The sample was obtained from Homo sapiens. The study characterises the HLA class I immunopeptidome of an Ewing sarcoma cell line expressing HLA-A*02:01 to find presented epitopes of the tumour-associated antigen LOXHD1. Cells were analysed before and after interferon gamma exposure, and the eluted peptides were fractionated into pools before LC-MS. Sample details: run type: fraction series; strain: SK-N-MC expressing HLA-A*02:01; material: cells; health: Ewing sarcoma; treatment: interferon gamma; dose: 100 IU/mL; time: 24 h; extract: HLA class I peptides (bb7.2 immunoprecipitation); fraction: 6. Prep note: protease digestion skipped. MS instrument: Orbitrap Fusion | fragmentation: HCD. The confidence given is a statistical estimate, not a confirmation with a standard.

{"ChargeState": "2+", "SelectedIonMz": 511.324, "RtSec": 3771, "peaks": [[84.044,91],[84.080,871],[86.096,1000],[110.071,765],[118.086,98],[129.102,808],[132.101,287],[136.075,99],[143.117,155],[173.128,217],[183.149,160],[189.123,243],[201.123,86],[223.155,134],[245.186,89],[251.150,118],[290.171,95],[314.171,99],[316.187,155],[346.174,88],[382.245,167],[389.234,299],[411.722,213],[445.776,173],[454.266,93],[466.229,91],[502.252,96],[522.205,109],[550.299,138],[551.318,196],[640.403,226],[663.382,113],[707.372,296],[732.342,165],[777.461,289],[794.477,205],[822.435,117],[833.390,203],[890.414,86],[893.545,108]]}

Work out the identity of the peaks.
132.101 is y_1; 245.186 is y_2; 382.245 is y_3; 794.477 is y_7; 893.545 is y_8; 640.403 is b_6; 777.461 is b_7; 389.234 is b_7^2+; 445.776 is b_8^2+; 314.171 is internal AEL; 84.044 is E-H2O immonium; 84.080 is K-NH3 immonium; 86.096 is L/I immonium; 110.071 is H immonium

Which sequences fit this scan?
KVAELVHIL
Estimated confidence: 0.99
Next best: none close

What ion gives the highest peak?
At m/z 86.096 the ion is L/I immonium, which denotes the immonium ion of leucine or isoleucine.